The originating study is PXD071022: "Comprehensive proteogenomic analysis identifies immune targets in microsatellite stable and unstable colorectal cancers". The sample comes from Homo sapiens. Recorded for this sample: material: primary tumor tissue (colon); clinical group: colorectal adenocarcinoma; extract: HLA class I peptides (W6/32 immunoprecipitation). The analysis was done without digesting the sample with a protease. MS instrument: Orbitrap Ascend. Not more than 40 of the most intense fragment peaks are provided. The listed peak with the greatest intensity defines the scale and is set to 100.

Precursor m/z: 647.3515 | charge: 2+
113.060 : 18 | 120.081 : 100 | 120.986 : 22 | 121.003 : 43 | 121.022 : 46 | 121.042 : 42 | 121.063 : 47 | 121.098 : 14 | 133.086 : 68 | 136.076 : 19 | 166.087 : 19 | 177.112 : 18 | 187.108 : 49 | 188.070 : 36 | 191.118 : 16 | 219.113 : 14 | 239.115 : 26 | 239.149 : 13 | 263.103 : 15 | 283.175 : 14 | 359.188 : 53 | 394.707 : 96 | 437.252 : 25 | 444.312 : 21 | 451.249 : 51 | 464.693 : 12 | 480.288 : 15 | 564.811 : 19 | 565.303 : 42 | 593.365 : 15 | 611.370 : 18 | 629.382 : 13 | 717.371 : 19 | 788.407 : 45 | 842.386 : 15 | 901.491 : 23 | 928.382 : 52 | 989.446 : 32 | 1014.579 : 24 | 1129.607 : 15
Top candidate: THDILHAIINF
Conf.: 99%
Could also be: none found
Explained intensity: 39%
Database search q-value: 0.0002
Source protein: DmX-like protein 1 (DMXL1, Q9Y485)
Protein positions: 2205-2215
Species: Homo sapiens
Measured neutral mass: 1292.688 Da
Residues whose order the peaks leave open: T1-H2, D3-H6
Interpreted peaks:
113.060 : 18 <none> | 120.081 : 100 <imm F> | 120.986 : 22 <none> | 121.003 : 43 <none> | 121.022 : 46 <none> | 121.042 : 42 <none> | 121.063 : 47 <none> | 121.098 : 14 <none> | 133.086 : 68 <none> | 136.076 : 19 <none> | 166.087 : 19 <y1> | 177.112 : 18 <none> | 187.108 : 49 <none> | 188.070 : 36 <none> | 191.118 : 16 <none> | 219.113 : 14 <none> | 239.115 : 26 <b2> | 239.149 : 13 <none> | 263.103 : 15 <y2-NH3> | 283.175 : 14 <none> | 359.188 : 53 <b6++> | 394.707 : 96 <b7++> | 437.252 : 25 <none> | 444.312 : 21 <none> | 451.249 : 51 <b8++> | 464.693 : 12 <none> | 480.288 : 15 <none> | 564.811 : 19 <b10++> | 565.303 : 42 <none> | 593.365 : 15 <none> | 611.370 : 18 <none> | 629.382 : 13 <none> | 717.371 : 19 <b6> | 788.407 : 45 <b7> | 842.386 : 15 <none> | 901.491 : 23 <b8> | 928.382 : 52 <none> | 989.446 : 32 <none> | 1014.579 : 24 <b9> | 1129.607 : 15 <none>